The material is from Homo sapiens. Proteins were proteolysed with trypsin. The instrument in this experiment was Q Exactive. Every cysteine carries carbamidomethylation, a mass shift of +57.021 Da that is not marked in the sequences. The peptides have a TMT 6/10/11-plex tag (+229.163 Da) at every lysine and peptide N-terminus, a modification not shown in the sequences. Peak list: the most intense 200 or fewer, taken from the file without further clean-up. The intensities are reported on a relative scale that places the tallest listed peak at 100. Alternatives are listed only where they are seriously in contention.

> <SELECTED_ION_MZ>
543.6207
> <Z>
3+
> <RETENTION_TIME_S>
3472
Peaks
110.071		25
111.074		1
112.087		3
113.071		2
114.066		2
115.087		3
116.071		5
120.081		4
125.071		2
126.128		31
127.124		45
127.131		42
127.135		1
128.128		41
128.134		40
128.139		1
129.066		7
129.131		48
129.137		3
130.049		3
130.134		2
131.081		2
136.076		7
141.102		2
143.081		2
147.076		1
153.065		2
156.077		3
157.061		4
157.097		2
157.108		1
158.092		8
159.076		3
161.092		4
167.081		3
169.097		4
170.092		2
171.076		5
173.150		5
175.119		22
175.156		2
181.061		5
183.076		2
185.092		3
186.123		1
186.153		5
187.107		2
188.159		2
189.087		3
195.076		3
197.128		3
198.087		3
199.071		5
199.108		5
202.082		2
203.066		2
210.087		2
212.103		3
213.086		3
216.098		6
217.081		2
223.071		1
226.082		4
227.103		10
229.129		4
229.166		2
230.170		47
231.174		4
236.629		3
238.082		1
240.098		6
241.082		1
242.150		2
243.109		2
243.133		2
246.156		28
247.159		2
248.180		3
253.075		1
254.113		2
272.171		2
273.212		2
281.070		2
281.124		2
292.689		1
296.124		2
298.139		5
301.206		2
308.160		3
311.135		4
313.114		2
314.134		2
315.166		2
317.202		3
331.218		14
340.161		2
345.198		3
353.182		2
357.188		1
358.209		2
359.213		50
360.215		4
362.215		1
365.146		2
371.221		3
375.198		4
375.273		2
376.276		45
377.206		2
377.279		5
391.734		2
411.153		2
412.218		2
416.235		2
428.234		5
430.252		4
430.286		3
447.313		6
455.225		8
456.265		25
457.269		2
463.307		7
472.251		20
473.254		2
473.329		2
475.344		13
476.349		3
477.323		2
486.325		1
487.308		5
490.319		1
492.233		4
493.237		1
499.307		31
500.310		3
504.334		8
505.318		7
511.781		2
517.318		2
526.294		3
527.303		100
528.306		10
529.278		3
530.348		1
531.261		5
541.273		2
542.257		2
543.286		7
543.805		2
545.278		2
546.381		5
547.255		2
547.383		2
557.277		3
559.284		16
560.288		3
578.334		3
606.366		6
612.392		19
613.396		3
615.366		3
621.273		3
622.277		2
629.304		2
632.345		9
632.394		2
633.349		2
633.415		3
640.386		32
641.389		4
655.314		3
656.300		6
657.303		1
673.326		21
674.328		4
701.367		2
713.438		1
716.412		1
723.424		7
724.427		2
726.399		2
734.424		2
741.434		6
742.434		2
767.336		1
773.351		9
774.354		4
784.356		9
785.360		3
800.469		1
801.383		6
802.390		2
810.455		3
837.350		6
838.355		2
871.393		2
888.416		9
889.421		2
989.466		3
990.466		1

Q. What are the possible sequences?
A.
#1 EPAITSQNSPEAR, probability 99%

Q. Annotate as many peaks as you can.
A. b3 527.303, b1 359.213, tag reporter 129.131, cleaved tag 230.170, tag reporter 127.124, tag reporter 127.131, tag reporter 128.128, tag reporter 128.134, b4 640.386, a3 499.307, tag reporter 126.128, y2 246.156, b2 456.265, y1 175.119, y6 673.326, y4 472.251, a4 612.392, y5 559.284, a1 331.218, b3 M+1 528.306, int. PE 227.103, y7-NH3 784.356, y8 888.416, y4-NH3 455.225, y1-NH3 158.092, b5-H2O 723.424, int. SQ 216.098, y7 801.383, b5 741.434, y6-NH3 656.300, int. TS-H2O 171.076, int. PE-CO 199.108, int. PEA 298.139, int. PA 169.097, y2-NH3 229.129, b4 M+1 641.389, y3 375.198, b1 M+1 360.215, int. TS-CO 161.092, cleaved tag M+1 231.174, y6 M+1 674.328, int. SP-H2O 167.081, b6-H2O 810.455, int. TS 189.087, imm(R-NH3) 112.087, int. SP 185.092, y9 989.466, tag reporter 129.137, a4 M+1 613.396, y5 M+1 560.288, y6-H2O 655.314, y4^2 236.629, y7-NH3 M+1 785.360, int. SQ-H2O 198.087, a3 M+1 500.310, y8 M+1 889.421, y5-H2O 541.273, tag reporter 130.134, b2 M+1 457.269, y4 M+1 473.254, int. SPE-H2O 296.124, y8-NH3 871.393, int. SP-CO 157.097, int. NS 202.082, int. PA-CO 141.102, b5-H2O M+1 724.427, int. SPE 314.134, int. QN 243.109, y2 M+1 247.159, y7 M+1 802.390, b5 M+1 742.434, tag reporter 128.139, y9 M+1 990.466, tag reporter 127.135, y1-H2O 157.108, a5 713.438, y3-H2O 357.188, y6-NH3 M+1 657.303

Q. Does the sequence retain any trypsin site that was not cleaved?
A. Zero.

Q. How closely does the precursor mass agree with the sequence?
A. Calculated m/z: 543.6196; error: +2.1 ppm.